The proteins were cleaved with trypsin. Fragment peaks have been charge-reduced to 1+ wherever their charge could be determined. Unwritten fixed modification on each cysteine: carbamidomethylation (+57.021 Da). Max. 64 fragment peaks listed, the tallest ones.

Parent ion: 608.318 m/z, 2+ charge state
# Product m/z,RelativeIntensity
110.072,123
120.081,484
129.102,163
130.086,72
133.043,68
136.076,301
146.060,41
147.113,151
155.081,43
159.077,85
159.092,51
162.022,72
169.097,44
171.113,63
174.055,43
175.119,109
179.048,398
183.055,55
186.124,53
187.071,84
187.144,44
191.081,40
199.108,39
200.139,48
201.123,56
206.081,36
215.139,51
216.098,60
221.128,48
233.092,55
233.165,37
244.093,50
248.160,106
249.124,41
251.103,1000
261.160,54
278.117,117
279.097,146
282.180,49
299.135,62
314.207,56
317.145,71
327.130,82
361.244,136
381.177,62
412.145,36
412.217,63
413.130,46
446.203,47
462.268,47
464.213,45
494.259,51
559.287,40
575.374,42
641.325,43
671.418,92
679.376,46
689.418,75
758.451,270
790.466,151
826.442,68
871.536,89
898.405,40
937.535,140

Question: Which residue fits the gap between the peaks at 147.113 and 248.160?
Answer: A residue mass of 101.048, that of threonine (T), matches the observed gap of 101.047.

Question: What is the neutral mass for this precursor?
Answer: M = (m/z − 1.00728) × 2 = 1214.621 Da.

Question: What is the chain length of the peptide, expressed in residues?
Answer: Residue count: 10.

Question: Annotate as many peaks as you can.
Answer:
147.11: y1
248.16: y2
361.24: y3
575.37: y5
689.42: y6
790.47: y7
937.54: y8
279.10: b2
129.10: y1-H2O
130.09: y1-NH3
251.10: a2
187.14: internal TI-CO
215.14: internal TI
216.10: internal TN
221.13: internal FT-CO
249.12: internal FT
299.14: internal TNT-H2O
317.15: internal TNT
464.21: internal FTNT
120.08: imm F
136.08: imm Y

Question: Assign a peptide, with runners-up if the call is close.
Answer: DYFTNTILTK
P(correct): 0.99

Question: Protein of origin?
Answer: Nucleosome assembly protein 1-like 1 isoform X1 (LOC118270957, A0A9R0D6Y5, Spodoptera frugiperda), residues 247 to 256 (shared; other genes: 1).